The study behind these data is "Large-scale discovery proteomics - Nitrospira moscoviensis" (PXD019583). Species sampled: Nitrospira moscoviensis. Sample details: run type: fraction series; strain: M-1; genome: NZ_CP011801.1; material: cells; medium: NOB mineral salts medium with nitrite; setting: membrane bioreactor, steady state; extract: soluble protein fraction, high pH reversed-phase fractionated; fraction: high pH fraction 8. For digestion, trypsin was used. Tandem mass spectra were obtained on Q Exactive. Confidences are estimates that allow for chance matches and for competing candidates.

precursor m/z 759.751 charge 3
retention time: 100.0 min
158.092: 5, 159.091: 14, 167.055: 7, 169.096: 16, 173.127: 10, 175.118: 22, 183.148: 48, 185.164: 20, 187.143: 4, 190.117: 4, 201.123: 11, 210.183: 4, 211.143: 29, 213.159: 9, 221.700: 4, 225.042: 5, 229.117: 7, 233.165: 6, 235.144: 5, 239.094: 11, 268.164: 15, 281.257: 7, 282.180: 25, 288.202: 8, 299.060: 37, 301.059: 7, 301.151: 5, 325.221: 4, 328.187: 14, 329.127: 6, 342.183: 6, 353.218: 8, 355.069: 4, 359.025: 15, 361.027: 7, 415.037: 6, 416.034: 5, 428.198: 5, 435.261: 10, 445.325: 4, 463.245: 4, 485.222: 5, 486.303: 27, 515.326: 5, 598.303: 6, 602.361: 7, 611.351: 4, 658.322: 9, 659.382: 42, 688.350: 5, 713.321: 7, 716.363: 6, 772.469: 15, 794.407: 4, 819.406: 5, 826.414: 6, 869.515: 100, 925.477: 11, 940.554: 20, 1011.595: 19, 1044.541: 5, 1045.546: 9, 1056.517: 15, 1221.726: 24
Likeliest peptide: LVDIGC[+57.0215]PAVMPLAAPIGSGLGIR, 99%
PTMs: carbamidomethylation on C6
Monoisotopic mass: 2276.2385 Da
Bond coverage: 15 of 22
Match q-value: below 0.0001
Taxon: Nitrospira moscoviensis
Precursor neutral mass: 2276.231 Da
Residues the ladder does not order: L1-V2, I4-C6, P7-A8, P11-L12, G19-G21
Peak labels: 869.515 [y9]; 183.148 [int PL-CO]; 659.382 [y7]; 211.143 [int PL]; 282.180 [int PLA]; 1221.726 [y13]; 175.118 [y1]; 940.554 [y10]; 185.164 [a2]; 1011.595 [y11]; 169.096 [int PA]; 772.469 [y8]; 268.164 [int PAV]; 1056.517 [b10]; 328.187 [b3]; 925.477 [b9]; 201.123 [int DI-CO]; 435.261 [y9 2+]; 658.322 [b6]; 213.159 [b2]; 353.218 [int PLAA]; 288.202 [y2]; 602.361 [y6]; 229.117 [int DI]; 329.127 [int C[+57.0215]PA]; 826.414 [b8]; 342.183 [int MPL]; 515.326 [y5]; 158.092 [y1-NH3]